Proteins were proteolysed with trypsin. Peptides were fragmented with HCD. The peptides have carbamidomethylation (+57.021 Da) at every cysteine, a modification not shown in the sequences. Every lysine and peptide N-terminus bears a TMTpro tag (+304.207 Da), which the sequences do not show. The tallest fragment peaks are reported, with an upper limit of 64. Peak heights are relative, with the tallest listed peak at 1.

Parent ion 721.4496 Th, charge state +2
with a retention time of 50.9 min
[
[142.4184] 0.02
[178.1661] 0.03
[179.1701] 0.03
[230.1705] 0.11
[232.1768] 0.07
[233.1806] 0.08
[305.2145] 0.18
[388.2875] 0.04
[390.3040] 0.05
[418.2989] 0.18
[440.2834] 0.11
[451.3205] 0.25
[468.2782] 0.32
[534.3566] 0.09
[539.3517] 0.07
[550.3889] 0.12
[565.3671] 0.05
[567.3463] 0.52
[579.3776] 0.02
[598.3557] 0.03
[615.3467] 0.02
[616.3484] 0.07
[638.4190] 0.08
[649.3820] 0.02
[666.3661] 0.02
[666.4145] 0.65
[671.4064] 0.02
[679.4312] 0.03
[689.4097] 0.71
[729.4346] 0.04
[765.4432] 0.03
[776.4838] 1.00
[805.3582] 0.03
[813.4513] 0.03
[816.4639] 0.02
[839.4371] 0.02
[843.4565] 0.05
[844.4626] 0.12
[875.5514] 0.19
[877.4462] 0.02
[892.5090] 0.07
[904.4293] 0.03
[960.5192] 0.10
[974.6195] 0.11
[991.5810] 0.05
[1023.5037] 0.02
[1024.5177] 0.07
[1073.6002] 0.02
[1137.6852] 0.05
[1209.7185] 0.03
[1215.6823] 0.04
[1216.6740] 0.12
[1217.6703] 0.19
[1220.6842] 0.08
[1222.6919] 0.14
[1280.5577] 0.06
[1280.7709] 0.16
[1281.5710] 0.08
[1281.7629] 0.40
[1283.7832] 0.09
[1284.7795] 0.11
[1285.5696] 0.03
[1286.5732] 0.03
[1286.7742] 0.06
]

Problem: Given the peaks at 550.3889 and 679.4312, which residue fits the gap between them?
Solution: The step is 129.0423; glutamate (E) has residue mass 129.0426 and matches it.

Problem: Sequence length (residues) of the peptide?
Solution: Length: 7 residues.

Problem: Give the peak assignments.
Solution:
451.3205 → y1 +K
550.3889 → y2 +V
679.4312 → y3 +E
776.4838 → y4 +P
875.5514 → y5 +V
974.6195 → y6 +V
468.2782 → b1 +Y
567.3463 → b2 +V
666.4145 → b3 +V
892.5090 → b5 +PE
991.5810 → b6 +V
440.2834 → a1
539.3517 → a2
638.4190 → a3
305.2145 → whole tag

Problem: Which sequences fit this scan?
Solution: YVVPEVK (confidence 0.99)

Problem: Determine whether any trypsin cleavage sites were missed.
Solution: No missed sites.

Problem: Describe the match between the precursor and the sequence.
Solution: Error in ppm: +0.6 (calculated m/z 721.4491).

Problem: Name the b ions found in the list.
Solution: b1, b2, b3, b5 and b6.